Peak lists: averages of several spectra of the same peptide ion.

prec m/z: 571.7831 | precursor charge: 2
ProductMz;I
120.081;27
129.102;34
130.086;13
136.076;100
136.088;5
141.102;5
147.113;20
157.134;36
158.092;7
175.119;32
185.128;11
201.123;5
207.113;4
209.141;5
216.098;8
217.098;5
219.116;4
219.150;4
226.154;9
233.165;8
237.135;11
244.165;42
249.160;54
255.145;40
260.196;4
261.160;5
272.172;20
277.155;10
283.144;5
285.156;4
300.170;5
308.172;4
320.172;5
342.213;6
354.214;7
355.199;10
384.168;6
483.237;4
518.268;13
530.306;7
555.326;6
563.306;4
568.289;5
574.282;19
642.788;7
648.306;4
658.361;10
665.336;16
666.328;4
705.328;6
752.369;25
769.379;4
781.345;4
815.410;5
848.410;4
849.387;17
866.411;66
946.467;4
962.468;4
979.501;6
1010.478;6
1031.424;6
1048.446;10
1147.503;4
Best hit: YLNSFNQTR
Confidence in the match: near certain
Elemental formula: C50H75N15O16
Cleavages seen: 6 of 8
Protein: NADPH-dependent 7-cyano-7-deazaguanine reductase (queF, Q46920)
Location: 96-104
Residues whose order the peaks leave open: N6-T8
Fragment annotation: 120.081: imm F, 136.076: imm Y, 158.092: y1-NH3, 175.119: y1, 249.160: a2, 277.155: b2, 518.268: y4, 648.306: y5-NH3, 665.336: y5, 752.369: y6, 849.387: b7-H2O, 866.411: y7, 962.468: y8-NH3, 979.501: y8

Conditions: The biological material was derived from Escherichia coli. MS2 fragmentation method: HCD.